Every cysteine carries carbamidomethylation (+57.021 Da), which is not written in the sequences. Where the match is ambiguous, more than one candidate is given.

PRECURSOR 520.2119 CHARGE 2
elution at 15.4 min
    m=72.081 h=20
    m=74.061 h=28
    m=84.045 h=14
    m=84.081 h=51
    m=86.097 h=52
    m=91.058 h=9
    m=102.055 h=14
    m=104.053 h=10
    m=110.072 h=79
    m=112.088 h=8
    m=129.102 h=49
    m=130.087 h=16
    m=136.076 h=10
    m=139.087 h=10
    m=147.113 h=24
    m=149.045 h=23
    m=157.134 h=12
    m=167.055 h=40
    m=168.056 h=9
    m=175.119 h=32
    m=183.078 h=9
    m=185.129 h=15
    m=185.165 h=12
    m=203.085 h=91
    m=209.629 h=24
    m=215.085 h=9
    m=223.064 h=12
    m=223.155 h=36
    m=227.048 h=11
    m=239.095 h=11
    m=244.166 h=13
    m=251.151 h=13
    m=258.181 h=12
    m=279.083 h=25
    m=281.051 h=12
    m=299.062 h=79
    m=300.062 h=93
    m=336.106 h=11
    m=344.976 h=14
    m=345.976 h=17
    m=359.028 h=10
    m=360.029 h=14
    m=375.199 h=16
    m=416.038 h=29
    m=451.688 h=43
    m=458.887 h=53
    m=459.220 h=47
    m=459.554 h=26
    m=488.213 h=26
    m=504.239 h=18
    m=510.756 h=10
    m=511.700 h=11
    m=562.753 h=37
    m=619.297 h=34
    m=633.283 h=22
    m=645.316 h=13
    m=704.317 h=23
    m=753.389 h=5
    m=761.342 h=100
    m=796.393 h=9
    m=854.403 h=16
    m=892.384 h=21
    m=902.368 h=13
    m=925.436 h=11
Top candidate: M[Oxidation]MGAEEAER
Match confidence: 90%
Other candidates: MM[Oxidation]GAEEAER, 5%
Elemental formula: C39H66N12O17S2
Calculated mass: 1038.4110 Da
Intensity explained: 22%
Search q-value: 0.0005
Observed mass: 1038.409 Da
Order taken from the database: A7-E8
Marked peaks under the best match: immonium E-H2O (84.05); immonium E (102.06); immonium M (104.05); immonium R-NH3 (112.09); y1 (175.12); b2-CH4SO (215.09); b2 (279.08); b3 (336.11); y3 (375.20); parent-CH4SO²⁺ (488.21); y4 (504.24); parent-NH3²⁺ (511.70); y5 (633.28); y6 (704.32); y7 (761.34); y8 (892.38)

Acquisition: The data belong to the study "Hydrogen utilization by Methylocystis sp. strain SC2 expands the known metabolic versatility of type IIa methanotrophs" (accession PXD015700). Sample organism: Methylocystis hydrogenophila. For digestion, trypsin was used. Instrument used: Q Exactive.